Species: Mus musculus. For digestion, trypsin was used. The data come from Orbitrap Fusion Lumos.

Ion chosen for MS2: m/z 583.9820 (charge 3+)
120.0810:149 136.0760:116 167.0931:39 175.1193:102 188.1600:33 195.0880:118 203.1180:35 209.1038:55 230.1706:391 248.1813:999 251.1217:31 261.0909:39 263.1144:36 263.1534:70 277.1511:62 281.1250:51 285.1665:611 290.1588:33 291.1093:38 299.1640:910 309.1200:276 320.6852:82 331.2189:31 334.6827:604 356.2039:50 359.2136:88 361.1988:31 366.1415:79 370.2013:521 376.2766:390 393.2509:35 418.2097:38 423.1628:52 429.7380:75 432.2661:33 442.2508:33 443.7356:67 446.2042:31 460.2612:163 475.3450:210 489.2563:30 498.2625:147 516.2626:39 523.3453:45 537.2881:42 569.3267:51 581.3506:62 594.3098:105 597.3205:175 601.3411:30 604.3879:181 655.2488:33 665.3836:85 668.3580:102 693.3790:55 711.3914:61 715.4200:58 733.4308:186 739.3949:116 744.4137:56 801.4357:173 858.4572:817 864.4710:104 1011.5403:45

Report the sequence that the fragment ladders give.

The uncharged mass of the precursor at m/z 583.9820 (3+) is 1748.924 Da.

The y series goes from the C-terminus, and its starting value is water plus a proton (19.018):
y1 376.2766: +357.2588 = K(+229.16)
y2 475.3450: +99.0684 = V
y3 604.3879: +129.0429 = E
y4 733.4308: +129.0429 = E
y5 864.4710: +131.0402 = M
y6 1011.5403: +147.0693 = F
Last y -> MH+ (whole peptide): 738.39 = an unresolved gap

With a proton (1.007) as the starting point, the b ladder from the N-terminus reads:
b1 359.2136: +358.2063 = E with the terminal +229.16
b2 460.2612: +101.0476 = T
b3 597.3205: +137.0593 = H
b4 668.3580: +71.0375 = A
b5 739.3949: +71.0369 = A

The assignment is [TMT6plex]-ETHAAFMEEVK[TMT6plex], and calculation gives its mass as 1748.917 Da.

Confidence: very strong
Ions assigned:
ion	m/z
imm(F)	120.0810
int(HA)	209.1038
cleaved tag	230.1706
int(ME)	261.0909
b3-H2O²⁺	290.1588
b3²⁺	299.1640
a1	331.2189
b4²⁺	334.6827
b1	359.2136
b5-H2O²⁺	361.1988
b5²⁺	370.2013
y1	376.2766
a2	432.2661
b2-H2O	442.2508
b6²⁺	443.7356
b2	460.2612
y2	475.3450
a3	569.3267
b3	597.3205
y3	604.3879
b4	668.3580
y4-H2O	715.4200
y4	733.4308
b5	739.3949
y5	864.4710
y6	1011.5403